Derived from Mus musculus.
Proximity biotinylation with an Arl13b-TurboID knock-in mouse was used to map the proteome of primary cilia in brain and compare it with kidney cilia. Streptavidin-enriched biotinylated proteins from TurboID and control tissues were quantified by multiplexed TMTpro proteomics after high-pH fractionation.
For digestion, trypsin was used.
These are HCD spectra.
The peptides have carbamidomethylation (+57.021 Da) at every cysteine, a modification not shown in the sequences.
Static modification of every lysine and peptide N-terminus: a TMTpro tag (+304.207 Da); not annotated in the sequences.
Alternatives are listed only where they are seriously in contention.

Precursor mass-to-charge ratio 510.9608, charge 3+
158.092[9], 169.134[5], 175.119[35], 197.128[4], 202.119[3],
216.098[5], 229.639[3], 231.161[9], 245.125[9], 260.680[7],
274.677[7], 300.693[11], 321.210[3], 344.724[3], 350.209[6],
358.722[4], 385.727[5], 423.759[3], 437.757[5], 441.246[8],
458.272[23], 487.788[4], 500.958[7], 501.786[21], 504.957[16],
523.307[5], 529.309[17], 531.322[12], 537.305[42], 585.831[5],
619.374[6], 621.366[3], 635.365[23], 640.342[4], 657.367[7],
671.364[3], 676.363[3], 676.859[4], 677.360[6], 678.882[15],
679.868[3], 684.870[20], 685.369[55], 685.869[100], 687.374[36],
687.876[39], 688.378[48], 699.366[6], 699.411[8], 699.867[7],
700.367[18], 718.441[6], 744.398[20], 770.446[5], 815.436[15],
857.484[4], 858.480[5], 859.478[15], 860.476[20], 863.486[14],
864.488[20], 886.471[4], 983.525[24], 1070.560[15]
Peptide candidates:
* RSPAASQAPVSR (0.99)
Calculated mass: 1529.8599 Da | Error: +0.5 ppm | Matched intensity: 45% | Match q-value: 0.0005 | Neutral mass: 1529.861 Da | Order not fixed by the main ion series: none
Fragment annotation:
158.092[9] y1-NH3, 169.134[5] PV-CO internal, 175.119[35] y1, 197.128[4] PV internal, 202.119[3] ?,
216.098[5] SQ internal, 229.639[3] y4²⁺, 231.161[9] b1²⁺, 245.125[9] y2-NH3, 260.680[7] ?,
274.677[7] b2²⁺, 300.693[11] ?, 321.210[3] ?, 344.724[3] ?, 350.209[6] b4-NH3²⁺,
358.722[4] b4²⁺, 385.727[5] b5-NH3²⁺, 423.759[3] ?, 437.757[5] b6²⁺, 441.246[8] y4-NH3,
458.272[23] y4, 487.788[4] ?, 500.958[7] ?, 501.786[21] b7²⁺, 504.957[16] precursor-H2O³⁺,
523.307[5] ?, 529.309[17] y5, 531.322[12] b2-NH3, 537.305[42] b8²⁺, 585.831[5] b9²⁺,
619.374[6] ?, 621.366[3] ?, 635.365[23] b10²⁺, 640.342[4] y6-NH3, 657.367[7] y6,
671.364[3] ?, 676.363[3] ?, 676.859[4] ?, 677.360[6] ?, 678.882[15] b11²⁺,
679.868[3] ?, 684.870[20] ?, 685.369[55] ?, 685.869[100] ?, 687.374[36] ?,
687.876[39] ?, 688.378[48] ?, 699.366[6] ?, 699.411[8] b4-NH3, 699.867[7] ?,
700.367[18] ?, 718.441[6] ?, 744.398[20] y7, 770.446[5] b5-NH3, 815.436[15] y8,
857.484[4] b6-NH3, 858.480[5] ?, 859.478[15] ?, 860.476[20] ?, 863.486[14] ?,
864.488[20] ?, 886.471[4] y9, 983.525[24] y10, 1070.560[15] y11